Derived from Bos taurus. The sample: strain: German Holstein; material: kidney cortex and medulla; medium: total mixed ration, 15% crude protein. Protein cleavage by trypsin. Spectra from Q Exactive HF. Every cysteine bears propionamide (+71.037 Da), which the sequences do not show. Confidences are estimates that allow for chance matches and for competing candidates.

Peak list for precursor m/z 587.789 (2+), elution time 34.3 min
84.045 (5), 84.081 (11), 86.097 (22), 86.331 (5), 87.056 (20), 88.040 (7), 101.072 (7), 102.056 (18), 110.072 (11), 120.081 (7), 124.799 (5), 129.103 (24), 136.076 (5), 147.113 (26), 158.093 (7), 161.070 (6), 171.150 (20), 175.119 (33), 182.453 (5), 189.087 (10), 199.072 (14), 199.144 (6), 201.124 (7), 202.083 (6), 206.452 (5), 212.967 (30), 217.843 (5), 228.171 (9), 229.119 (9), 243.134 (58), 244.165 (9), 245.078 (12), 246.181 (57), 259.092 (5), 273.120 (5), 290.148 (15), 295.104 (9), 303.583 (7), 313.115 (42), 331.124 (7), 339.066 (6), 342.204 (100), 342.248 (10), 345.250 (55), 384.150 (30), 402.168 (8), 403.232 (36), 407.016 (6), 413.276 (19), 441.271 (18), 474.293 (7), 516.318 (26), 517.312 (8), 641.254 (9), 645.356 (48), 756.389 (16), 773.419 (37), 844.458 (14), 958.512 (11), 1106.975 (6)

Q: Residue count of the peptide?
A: Residues: 10.

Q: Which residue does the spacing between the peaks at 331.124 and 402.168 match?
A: The residue mass of alanine (A) is 71.037, which matches the gap of 71.044.

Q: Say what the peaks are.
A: 175.119 is y1 +R, 290.148 is y2 +D, 403.232 is y3 +L, 516.318 is y4 +I, 645.356 is y5 +E, 773.419 is y6 +Q, 844.458 is y7 +A, 958.512 is y8 +N, 331.124 is b3 +ESN, 402.168 is b4 +A, 158.093 is y1-NH3, 273.120 is y2-NH3, 756.389 is y6-NH3, 199.072 is b2-H2O, 313.115 is b3-H2O, 384.150 is b4-H2O, 641.254 is b6-H2O, 102.056 is a1, 189.087 is a2, 342.204 is int. ILD, 84.045 is imm E-H2O, 86.097 is imm L/I, 87.056 is imm N, 88.040 is imm D, 101.072 is imm Q

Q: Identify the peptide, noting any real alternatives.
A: ESNAQEILDR
Assignment confidence: 0.99